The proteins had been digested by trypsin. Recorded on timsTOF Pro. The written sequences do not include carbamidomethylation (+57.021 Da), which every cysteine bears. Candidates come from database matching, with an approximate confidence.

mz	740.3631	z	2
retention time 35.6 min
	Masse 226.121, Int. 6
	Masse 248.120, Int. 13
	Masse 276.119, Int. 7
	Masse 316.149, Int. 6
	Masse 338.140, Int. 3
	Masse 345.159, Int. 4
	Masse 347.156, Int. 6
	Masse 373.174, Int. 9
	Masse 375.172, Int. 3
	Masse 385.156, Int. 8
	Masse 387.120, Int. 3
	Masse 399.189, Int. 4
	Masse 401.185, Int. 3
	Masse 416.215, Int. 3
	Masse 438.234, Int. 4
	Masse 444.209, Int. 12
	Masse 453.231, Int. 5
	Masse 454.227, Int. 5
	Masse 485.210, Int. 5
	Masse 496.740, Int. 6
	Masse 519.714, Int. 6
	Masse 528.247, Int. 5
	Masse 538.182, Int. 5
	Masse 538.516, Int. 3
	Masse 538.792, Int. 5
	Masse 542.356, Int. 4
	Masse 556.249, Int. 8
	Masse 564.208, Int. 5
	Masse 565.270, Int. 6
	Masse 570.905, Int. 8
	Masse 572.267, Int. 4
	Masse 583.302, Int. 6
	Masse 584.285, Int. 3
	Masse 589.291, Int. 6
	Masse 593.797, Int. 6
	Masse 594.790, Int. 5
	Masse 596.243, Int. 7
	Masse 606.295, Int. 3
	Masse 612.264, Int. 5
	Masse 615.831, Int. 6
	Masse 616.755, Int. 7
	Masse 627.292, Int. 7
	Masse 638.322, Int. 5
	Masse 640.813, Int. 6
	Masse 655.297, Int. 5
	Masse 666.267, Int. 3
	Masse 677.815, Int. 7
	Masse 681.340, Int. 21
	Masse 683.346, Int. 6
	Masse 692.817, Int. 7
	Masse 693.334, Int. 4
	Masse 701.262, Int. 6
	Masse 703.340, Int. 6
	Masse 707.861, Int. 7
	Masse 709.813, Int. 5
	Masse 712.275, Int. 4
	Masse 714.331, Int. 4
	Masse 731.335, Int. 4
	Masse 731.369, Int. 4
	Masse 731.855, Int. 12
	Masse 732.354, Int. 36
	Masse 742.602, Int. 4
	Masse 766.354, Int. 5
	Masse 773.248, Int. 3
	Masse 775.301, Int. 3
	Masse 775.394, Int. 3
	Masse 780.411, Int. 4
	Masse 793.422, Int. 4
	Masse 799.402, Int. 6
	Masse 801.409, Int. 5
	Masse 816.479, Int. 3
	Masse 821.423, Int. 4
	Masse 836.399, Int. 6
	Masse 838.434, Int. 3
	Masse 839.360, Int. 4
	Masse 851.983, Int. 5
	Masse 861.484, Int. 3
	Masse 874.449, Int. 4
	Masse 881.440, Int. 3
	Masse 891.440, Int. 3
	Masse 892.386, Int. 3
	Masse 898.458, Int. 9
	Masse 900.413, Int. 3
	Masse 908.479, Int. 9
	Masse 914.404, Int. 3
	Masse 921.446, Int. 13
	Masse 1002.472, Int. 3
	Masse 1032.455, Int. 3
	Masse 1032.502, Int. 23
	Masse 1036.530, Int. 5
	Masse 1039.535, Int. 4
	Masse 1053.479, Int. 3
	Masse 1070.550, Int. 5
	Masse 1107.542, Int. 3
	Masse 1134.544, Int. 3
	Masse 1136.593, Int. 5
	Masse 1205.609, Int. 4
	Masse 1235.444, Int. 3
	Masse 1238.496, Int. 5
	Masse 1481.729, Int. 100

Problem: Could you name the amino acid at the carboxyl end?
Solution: Arginine (R)

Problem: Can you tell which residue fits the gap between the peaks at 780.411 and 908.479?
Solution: Measured gap 128.068 versus residue mass 128.059: a match to glutamine (Q).

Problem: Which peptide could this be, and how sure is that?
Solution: KDEAQQVVEMFR
Assignment confidence: 0.99

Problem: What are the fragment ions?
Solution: b2-H2O (226.121) | b3 (373.174) | a4 (416.215) | b4 (444.209) | y3 (453.231) | b5 (572.267) | y5 (681.340) | prec-H2O²⁺ (731.369) | prec-NH3²⁺ (731.855) | y6 (780.411) | b7 (799.402) | b8-NH3 (881.440) | y7-NH3 (891.440) | b8 (898.458) | y7 (908.479) | y8 (1036.530) | y9 (1107.542)

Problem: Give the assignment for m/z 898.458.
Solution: The peak at m/z 898.458 is assigned to b8, which represents the first 8 residues (KDEAQQVV), charge 1+.

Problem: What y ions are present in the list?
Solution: y3, y5, y6, y7, y8 and y9.

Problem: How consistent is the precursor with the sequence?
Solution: The deviation from the calculated m/z of 740.3667 is -4.8 ppm.

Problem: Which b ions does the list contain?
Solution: b3, b4, b5, b7 and b8.